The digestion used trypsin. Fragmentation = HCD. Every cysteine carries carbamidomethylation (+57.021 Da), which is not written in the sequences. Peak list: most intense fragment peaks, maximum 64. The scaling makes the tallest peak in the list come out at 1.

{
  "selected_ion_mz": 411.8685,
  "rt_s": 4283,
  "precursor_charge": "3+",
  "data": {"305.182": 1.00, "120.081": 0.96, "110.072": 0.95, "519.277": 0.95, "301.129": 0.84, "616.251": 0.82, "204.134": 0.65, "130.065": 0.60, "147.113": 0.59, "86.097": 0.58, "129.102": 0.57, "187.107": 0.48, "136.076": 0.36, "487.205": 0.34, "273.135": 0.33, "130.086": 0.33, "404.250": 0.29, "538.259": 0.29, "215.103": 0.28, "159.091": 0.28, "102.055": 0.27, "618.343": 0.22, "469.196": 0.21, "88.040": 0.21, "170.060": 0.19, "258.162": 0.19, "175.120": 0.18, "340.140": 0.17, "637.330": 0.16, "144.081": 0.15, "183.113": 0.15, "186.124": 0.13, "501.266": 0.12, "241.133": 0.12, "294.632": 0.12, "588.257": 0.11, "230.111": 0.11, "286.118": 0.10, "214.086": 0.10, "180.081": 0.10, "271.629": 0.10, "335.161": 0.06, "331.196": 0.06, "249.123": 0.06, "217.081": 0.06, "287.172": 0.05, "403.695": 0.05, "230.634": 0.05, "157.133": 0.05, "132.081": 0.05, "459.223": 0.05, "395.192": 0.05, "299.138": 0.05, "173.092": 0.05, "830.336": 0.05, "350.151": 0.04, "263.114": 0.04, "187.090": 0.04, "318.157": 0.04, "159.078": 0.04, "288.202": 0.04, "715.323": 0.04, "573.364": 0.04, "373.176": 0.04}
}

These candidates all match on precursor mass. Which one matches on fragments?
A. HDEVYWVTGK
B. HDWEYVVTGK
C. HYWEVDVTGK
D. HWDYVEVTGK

Option C. How many b and y ions match? 5 for A, 5 for B, 10 for C and 5 for D.

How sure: very strong
Annotation: [(88.040, "imm(D)"), (102.055, "imm(E)"), (110.072, "imm(H)"), (129.102, "y1-H2O"), (130.086, "y1-NH3"), (136.076, "imm(Y)"), (147.113, "y1"), (159.091, "imm(W)"), (186.124, "y2-H2O"), (187.107, "y2-NH3"), (204.134, "y2"), (215.103, "int. VD"), (273.135, "a2"), (287.172, "y3-H2O"), (301.129, "b2"), (305.182, "y3"), (350.151, "int. YW"), (404.250, "y4"), (469.196, "b3-H2O"), (487.205, "b3"), (501.266, "y5-H2O"), (519.277, "y5"), (588.257, "a4"), (616.251, "b4"), (618.343, "y6"), (715.323, "b5")]